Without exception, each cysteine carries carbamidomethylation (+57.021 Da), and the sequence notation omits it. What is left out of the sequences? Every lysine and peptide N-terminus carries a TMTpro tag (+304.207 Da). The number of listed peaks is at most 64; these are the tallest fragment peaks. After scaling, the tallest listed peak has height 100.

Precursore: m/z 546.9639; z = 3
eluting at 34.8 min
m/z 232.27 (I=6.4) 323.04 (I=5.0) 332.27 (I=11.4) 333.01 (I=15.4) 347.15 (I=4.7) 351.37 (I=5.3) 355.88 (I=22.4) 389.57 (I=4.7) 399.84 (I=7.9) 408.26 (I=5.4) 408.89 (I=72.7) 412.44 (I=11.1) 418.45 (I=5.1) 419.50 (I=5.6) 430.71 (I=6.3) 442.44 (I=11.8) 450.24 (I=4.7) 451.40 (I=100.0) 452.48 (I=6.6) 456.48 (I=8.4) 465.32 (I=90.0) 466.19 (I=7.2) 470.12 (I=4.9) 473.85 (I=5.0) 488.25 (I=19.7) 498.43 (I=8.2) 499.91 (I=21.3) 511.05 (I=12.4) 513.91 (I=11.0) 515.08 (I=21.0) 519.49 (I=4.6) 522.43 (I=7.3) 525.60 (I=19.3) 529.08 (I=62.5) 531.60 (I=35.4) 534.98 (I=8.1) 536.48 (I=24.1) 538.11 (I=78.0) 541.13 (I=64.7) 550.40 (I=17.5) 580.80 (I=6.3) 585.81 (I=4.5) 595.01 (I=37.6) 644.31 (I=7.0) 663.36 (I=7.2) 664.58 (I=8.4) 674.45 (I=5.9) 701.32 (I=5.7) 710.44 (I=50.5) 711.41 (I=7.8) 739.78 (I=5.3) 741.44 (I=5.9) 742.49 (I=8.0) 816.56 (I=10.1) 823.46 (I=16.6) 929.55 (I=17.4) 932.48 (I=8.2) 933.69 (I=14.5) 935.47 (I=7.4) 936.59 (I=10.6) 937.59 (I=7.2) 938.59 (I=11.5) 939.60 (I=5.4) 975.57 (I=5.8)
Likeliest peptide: HSDGN(+0.98)LCVK
How sure: 98%
PTMs: deamidation on N5
Calculated mass: 1637.8692 Da
Matched intensity: 55%
Bonds covered: 7 of 8
Source protein: Signal recognition particle 9 kDa protein (SRP9, P49458)
Neutral mass: 1637.870 Da
Order not shown by the fragments: S2-D3
Assignments: 351.37 is b4²⁺, 355.88 is y3²⁺, 408.89 is b5²⁺, 412.44 is y4²⁺, 442.44 is b1, 451.40 is y1, 452.48 is y1 M+1, 456.48 is b6-H2O²⁺, 465.32 is b6²⁺, 498.43 is y6²⁺, 536.48 is b7-H2O²⁺, 541.13 is precursor-H2O³⁺, 550.40 is y2, 595.01 is b8²⁺, 644.31 is b3, 701.32 is b4, 710.44 is y3, 711.41 is y3 M+1, 816.56 is b5, 823.46 is y4, 929.55 is b6, 938.59 is y5, 939.60 is y5 M+1

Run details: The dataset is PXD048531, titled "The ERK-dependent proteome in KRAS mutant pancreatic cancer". Sample from Homo sapiens. Conditions of this sample: material: cultured cells; health: pancreatic ductal adenocarcinoma (KRAS mutant); extract: total peptides (global proteome); multiplexed conditions: SCH772984 1 uM vs vehicle (DMSO), 1 h and 24 h; fraction: 15. Proteins were digested with trypsin. Measured on Orbitrap Fusion Lumos (CID). Fragment m/z values are accurate only to about 0.5.